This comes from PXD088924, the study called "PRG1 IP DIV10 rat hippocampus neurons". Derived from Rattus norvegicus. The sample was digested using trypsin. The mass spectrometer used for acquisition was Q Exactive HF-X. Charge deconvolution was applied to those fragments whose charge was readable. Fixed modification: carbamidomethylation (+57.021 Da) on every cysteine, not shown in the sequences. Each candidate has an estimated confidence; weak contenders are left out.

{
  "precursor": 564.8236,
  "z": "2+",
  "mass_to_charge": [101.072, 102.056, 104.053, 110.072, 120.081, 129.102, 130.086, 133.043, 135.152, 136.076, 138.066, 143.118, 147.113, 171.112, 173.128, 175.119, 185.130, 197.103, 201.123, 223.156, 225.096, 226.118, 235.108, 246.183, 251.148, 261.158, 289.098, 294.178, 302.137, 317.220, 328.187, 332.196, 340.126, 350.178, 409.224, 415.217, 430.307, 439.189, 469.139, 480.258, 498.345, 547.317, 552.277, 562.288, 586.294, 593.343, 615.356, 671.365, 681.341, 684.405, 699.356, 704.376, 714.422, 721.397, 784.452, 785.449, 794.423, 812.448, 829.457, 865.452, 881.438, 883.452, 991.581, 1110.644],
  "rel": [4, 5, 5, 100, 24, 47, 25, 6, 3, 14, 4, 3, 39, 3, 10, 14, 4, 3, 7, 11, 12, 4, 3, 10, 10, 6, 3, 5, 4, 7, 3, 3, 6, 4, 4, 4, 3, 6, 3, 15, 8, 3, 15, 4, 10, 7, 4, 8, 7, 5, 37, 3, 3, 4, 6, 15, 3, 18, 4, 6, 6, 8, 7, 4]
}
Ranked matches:
  HSDVLFLAVK (99%)
Modifications: none
Theoretical neutral mass: 1127.6339 Da
Matched intensity: 61%
Bonds covered: 9 of 9
Observed mass: 1127.633 Da
Interpreted peaks: y1 = 147.11; y2 = 246.18; y3 = 317.22; y4 = 430.31; y9 = 991.58; b2 = 225.10; b3 = 340.13; b4 = 439.19; b5 = 552.28; b6 = 699.36; b6++ = 350.18; b8 = 883.45; y1-H2O = 129.10; y1-NH3 = 130.09; b6-H2O = 681.34; b7-H2O = 794.42; b8-H2O = 865.45; a2 = 197.10; int(AV-CO) = 143.12; int(AV) = 171.11; int(LA) = 185.13; int(SDV) = 302.14; int(DVL) = 328.19; int(FLA) = 332.20; int(SDVL) = 415.22; H immonium = 110.07; F immonium = 120.08